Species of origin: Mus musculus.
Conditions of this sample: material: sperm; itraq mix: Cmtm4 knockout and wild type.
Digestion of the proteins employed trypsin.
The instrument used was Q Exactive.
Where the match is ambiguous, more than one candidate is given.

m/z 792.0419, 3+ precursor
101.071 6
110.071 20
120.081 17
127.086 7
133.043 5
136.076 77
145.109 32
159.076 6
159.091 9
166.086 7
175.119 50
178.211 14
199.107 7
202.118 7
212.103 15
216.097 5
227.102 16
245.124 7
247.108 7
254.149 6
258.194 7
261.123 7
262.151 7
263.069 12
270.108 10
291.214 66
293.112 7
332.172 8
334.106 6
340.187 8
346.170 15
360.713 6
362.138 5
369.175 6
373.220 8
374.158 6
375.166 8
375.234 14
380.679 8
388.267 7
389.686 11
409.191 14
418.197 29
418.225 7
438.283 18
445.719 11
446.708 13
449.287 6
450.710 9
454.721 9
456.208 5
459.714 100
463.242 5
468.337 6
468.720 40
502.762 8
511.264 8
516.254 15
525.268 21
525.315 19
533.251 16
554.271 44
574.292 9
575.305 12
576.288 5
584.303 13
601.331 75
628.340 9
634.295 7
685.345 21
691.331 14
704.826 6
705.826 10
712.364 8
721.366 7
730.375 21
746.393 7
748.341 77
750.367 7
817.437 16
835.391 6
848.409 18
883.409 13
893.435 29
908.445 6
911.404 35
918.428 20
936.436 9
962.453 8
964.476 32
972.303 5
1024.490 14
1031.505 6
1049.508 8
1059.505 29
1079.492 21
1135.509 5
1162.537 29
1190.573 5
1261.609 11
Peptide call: [iTRAQ4plex]-FFDHSGTLVM[Oxidation]DAYEPEISR
Confidence: 0.99
Other candidates: n/a
Modified residues: an iTRAQ 4-plex tag on the N-terminus and oxidation on M10; Theoretical neutral mass: 2373.1069 Da; Precursor error: -1.3 ppm; Intensity explained: 57%; Cleavages seen: 14 of 18; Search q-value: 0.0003; Source protein: Signal peptidase complex subunit 2 (Spcs2, Q9CYN2); Position in protein: 196-214; Measured neutral mass: 2373.104 Da; Order not shown by the fragments: F1-D3, V9-M10, P15-E16
Annotation: 175.119 [y1]; 262.151 [y2]; 375.234 [y3]; 601.331 [y5]; 730.375 [y6]; 893.435 [y7]; 964.476 [y8]; 1079.492 [y9]; 554.271 [b3]; 691.331 [b4]; 346.170 [b4^2+]; 389.686 [b5^2+]; 835.391 [b6]; 418.197 [b6^2+]; 936.436 [b7]; 468.720 [b7^2+]; 1049.508 [b8]; 525.268 [b8^2+]; 705.826 [b11^2+]; 245.124 [y2-NH3]; 584.303 [y5-NH3]; 712.364 [y6-H2O]; 1162.537 [y10-CH4SO]; 1261.609 [y11-CH4SO]; 380.679 [b5-H2O^2+]; 409.191 [b6-H2O^2+]; 918.428 [b7-H2O]; 459.714 [b7-H2O^2+]; 1031.505 [b8-H2O]; 516.254 [b8-H2O^2+]; 159.076 [internal GT]; 199.107 [internal EP-CO]; 227.102 [internal EP]; 263.069 [internal M[Oxidation]D]; 293.112 [internal YE]; 334.106 [internal M[Oxidation]DA]; 340.187 [internal PEI]; 362.138 [internal VM[Oxidation]D]; 110.071 [imm. H]; 120.081 [imm. F]; 136.076 [imm. Y]; 145.109 [cleaved tag]